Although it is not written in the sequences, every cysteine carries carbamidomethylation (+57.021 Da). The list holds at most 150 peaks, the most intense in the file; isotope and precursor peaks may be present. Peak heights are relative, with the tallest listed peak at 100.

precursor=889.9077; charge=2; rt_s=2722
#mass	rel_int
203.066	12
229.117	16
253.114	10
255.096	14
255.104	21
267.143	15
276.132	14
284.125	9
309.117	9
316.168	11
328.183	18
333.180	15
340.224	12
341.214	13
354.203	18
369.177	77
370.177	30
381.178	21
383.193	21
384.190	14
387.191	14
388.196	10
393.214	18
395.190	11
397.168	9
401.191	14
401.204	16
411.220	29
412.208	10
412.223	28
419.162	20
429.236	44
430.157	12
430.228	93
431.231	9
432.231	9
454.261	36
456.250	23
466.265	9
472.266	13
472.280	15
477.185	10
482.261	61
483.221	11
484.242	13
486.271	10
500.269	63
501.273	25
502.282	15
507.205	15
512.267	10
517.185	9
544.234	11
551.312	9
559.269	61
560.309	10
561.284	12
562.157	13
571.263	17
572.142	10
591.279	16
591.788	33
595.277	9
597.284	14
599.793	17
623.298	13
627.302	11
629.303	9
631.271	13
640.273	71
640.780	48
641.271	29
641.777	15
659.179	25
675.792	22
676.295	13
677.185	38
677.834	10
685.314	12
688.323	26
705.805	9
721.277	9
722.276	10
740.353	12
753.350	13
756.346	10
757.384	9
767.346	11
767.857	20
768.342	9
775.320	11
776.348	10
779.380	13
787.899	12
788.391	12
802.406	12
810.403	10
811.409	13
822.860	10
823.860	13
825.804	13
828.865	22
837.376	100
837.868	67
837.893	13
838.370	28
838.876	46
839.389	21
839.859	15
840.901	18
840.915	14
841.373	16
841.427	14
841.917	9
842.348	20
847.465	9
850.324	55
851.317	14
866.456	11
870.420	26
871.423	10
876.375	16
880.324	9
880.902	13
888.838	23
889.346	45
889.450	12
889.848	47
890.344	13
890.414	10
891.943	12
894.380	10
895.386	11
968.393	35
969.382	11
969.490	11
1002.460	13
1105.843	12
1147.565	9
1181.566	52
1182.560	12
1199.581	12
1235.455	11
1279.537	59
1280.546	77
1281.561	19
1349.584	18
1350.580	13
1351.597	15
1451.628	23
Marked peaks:
y4 430.228
y11 13C 1280.546
y11^2 640.273
b5 500.269
b5-H2O 482.261
y5 559.269
y11 1279.537
y11-H3PO4 1181.566
y11^2 13C 640.780
b4 429.236
y8 968.393
b4-H2O 411.220
y8-H3PO4 870.420
b5 13C 501.273
y13 1451.628
y12^2 675.792
int. APDV 383.193
b3 328.183
b12 1349.584
y11-H3PO4^2 591.279
b2 229.117
y3 333.180
prec-H3PO4^2 840.915
b8 811.409
y11-H2O^2 631.271
b12 13C 1350.580
y12^2 13C 676.295
prec-H2O^2 880.902
y11-H3PO4 13C 1182.560
y9-H3PO4 969.490
y14-NH3^2 767.346
y8-H3PO4 13C 871.423
int. APD 284.125
y4 13C 431.231
int. PDVS[+79.9663]IE 721.277
Ranked matches:
- IDVTAPDVS[+79.9663]IEEPEGK (prob. 99%)
Mods: phosphorylation on S9
Backbone bonds with an ion: 8 of 15
From protein: Neuroblast differentiation-associated protein AHNAK (AHNAK, Q09666)
Location: 785-800

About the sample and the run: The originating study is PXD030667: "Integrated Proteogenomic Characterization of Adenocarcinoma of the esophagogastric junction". This one is from Homo sapiens. Protein cleavage by trypsin. Analysis was carried out on autoflex.